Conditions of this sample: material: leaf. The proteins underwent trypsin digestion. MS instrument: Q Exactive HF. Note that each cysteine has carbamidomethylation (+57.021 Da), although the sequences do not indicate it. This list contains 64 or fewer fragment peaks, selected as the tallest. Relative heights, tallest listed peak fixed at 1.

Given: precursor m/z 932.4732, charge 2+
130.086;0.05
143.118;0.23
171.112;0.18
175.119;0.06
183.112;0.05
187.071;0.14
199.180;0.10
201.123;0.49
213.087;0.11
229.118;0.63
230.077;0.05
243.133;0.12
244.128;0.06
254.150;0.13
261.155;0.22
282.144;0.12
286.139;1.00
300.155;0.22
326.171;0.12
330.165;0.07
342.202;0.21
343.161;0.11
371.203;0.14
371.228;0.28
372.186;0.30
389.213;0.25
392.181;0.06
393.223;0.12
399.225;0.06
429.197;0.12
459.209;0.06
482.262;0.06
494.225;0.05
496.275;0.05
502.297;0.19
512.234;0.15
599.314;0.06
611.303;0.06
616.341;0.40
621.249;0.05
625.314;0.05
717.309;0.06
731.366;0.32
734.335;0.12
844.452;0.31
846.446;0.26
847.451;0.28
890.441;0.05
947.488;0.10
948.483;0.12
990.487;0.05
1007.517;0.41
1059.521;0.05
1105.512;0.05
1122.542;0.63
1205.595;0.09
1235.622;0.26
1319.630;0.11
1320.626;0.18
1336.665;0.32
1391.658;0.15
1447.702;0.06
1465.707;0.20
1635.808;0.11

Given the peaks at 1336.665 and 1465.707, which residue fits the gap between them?
A gap of 129.042 fits glutamate (E), residue mass 129.043.

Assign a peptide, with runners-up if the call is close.
VEGLETLDYLDNLQNK
Match confidence: 99%

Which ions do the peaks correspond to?
130.086 -> y1-NH3, 143.118 -> internal-GL-CO, 171.112 -> internal-GL, 187.071 -> internal-EG, 201.123 -> a2, 229.118 -> b2, 230.077 -> internal-DN, 243.133 -> internal-LE, 244.128 -> y2-NH3, 261.155 -> y2, 282.144 -> internal-EGL-H2O, 286.139 -> b3, 300.155 -> internal-EGL, 330.165 -> internal-TLD, 343.161 -> internal-LDN, 371.203 -> y3-H2O, 371.228 -> a4, 372.186 -> y3-NH3, 389.213 -> y3, 392.181 -> internal-LDY, 399.225 -> b4, 429.197 -> internal-EGLE, 459.209 -> internal-ETLD, 502.297 -> y4, 599.314 -> y5-NH3, 611.303 -> b6-H2O, 616.341 -> y5, 731.366 -> y6, 844.452 -> y7, 990.487 -> y8-NH3, 1007.517 -> y8, 1105.512 -> y9-NH3, 1122.542 -> y9, 1235.622 -> y10, 1336.665 -> y11, 1447.702 -> y12-H2O, 1465.707 -> y12, 1635.808 -> y14

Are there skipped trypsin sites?
None were missed.

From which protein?
glucose-6-phosphate 1-epimerase (KK1_016913, A0A151T5S8), residues 191 to 206.

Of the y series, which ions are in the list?
y2, y3, y4, y5, y6, y7, y8, y9, y10, y11, y12 and y14.